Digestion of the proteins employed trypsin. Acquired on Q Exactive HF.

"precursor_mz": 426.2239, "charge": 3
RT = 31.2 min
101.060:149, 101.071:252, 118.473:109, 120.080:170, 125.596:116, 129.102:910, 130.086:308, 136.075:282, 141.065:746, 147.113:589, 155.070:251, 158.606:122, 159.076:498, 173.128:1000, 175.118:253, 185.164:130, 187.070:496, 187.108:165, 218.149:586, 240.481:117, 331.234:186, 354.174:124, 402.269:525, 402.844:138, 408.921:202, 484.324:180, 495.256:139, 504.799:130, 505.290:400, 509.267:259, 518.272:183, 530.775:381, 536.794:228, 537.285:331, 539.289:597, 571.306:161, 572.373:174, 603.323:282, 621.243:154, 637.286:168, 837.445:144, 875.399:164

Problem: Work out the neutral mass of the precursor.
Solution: Result 1275.650 Da; calc: (m/z − 1.00728) × 3.

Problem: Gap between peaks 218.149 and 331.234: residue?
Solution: A difference of 113.085 is observed; it matches leucine or isoleucine (L/I), residue mass 113.084.

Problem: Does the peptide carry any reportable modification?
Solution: Yes, report oxidation on M6.

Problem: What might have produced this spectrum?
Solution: ADQDKM[Oxidation]GIALAK
Estimated confidence: secure
Alternatives: none in contention

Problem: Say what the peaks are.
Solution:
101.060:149 unknown, 101.071:252 imm Q, 118.473:109 unknown, 120.080:170 unknown, 125.596:116 unknown, 129.102:910 y1-H2O, 130.086:308 y1-NH3, 136.075:282 unknown, 141.065:746 unknown, 147.113:589 y1, 155.070:251 unknown, 158.606:122 unknown, 159.076:498 a2, 173.128:1000 unknown, 175.118:253 unknown, 185.164:130 unknown, 187.070:496 b2, 187.108:165 unknown, 218.149:586 y2, 240.481:117 unknown, 331.234:186 y3, 354.174:124 unknown, 402.269:525 y4, 402.844:138 unknown, 408.921:202 unknown, 484.324:180 unknown, 495.256:139 unknown, 504.799:130 unknown, 505.290:400 unknown, 509.267:259 unknown, 518.272:183 unknown, 530.775:381 unknown, 536.794:228 y10-H2O^2, 537.285:331 y10-NH3^2, 539.289:597 unknown, 571.306:161 unknown, 572.373:174 y6, 603.323:282 unknown, 621.243:154 unknown, 637.286:168 unknown, 837.445:144 unknown, 875.399:164 b8